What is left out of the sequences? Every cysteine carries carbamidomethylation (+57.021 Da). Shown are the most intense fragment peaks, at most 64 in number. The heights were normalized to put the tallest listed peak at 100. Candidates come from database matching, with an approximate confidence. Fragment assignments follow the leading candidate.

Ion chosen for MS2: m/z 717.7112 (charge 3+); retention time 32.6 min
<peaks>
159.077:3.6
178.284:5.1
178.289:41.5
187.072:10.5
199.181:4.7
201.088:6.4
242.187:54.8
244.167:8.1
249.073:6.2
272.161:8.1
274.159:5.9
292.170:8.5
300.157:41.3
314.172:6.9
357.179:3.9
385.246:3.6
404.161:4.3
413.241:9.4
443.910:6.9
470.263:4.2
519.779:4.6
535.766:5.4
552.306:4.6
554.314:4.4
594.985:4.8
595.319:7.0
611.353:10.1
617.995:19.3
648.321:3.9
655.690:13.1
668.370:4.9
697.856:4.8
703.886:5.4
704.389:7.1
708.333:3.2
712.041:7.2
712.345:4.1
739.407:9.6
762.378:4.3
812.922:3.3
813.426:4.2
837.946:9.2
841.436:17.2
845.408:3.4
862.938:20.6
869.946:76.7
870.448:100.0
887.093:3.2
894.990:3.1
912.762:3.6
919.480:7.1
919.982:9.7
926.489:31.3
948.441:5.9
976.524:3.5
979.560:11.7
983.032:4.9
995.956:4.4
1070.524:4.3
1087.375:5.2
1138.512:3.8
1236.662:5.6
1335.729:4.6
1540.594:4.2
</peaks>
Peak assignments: y17²⁺ M+1 = 870.448, y17²⁺ = 869.946, b3 = 300.157, y18²⁺ = 926.489, y18³⁺ = 617.995, y16²⁺ = 841.436, y19³⁺ = 655.690, y9 = 979.560, b2 = 187.072, y6 = 611.353, y14²⁺ = 739.407, b4 = 413.241, y17-CH4SO²⁺ = 837.946, a3 = 272.161, y2 = 244.167, parent-NH3³⁺ = 712.041, y13²⁺ M+1 = 704.389, y11 = 1236.662, y13²⁺ = 703.886, y12²⁺ = 668.370, y19²⁺ = 983.032, y12 = 1335.729, y10²⁺ = 554.314, b15-NH3²⁺ = 762.378, b5 = 470.263, y15²⁺ M+1 = 813.426, internal-VEQ = 357.179, a4 = 385.246, a2 = 159.077, y15²⁺ = 812.922
Assignment: GEILGGM(ox)AAVEQPE(me)KPAAQPK
Assignment confidence: fair
Also possible: GEILGGM(ox)AAVEQPEK(me)PAAQPK (speculative)
Positional isomers that this scan does not fully resolve.
From protein: Small ribosomal subunit protein uS3 (rpsC, P0A7V5); Residues: 205-225

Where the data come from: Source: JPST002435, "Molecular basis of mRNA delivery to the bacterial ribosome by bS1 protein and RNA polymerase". In terms of species, the sample is from Escherichia coli. The sample was digested using trypsin. Measured on Orbitrap Fusion Lumos (HCD).